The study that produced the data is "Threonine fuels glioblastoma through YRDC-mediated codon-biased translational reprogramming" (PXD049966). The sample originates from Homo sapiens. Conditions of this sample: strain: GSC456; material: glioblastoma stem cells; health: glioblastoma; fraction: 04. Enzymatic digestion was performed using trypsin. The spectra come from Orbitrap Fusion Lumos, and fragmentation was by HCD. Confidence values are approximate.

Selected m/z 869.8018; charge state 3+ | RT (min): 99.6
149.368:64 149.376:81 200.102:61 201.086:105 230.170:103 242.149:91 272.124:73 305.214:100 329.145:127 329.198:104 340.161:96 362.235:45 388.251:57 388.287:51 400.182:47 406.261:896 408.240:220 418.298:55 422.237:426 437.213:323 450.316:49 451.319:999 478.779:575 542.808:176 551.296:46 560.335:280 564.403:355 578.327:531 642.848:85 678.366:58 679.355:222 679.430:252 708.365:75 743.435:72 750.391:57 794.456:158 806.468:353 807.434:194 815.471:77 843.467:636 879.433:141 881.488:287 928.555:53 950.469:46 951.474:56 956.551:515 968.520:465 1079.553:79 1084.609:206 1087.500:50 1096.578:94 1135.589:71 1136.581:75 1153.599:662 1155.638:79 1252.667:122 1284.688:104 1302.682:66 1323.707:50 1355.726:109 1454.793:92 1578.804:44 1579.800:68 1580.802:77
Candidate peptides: {"(tmtpro)-TPGPWLQAEAVGQSSDDIK(tmtpro)": 0.99}
Modifications: a TMTpro tag on the N-terminus and a TMTpro tag on K19 | Formula: C103[13C]14H185N25[15N]4O37 | Bonds covered: 16 of 18 | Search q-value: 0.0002 | Protein: WAS/WASL-interacting protein family member 3 (WIPF3, A6NGB9) | Organism: Homo sapiens | Neutral mass: 2606.384 Da | Stretches of unproven order: P2-G3, P4-W5
Labelled peaks: 451.32: y1, 564.40: y2, 679.43: y3, 794.46: y4, 881.49: y5, 968.52: y6, 1096.58: y7, 1153.60: y8, 1252.67: y9, 1323.71: y10, 406.26: b1, 560.34: b3, 843.47: b5, 956.55: b6, 1084.61: b7, 1155.64: b8, 1284.69: b9, 1355.73: b10, 1454.79: b11, 1079.55: y7-NH3, 1135.59: y8-H2O, 1136.58: y8-NH3, 815.47: a5, 928.56: a6, 200.10: int. QA, 201.09: int. AE, 242.15: int. LQ, 272.12: int. AEA, 329.15: int. QAE, 400.18: int. QAEA, 551.30: int. PGPWL, 679.36: int. PGPWLQ, 305.21: cleaved tag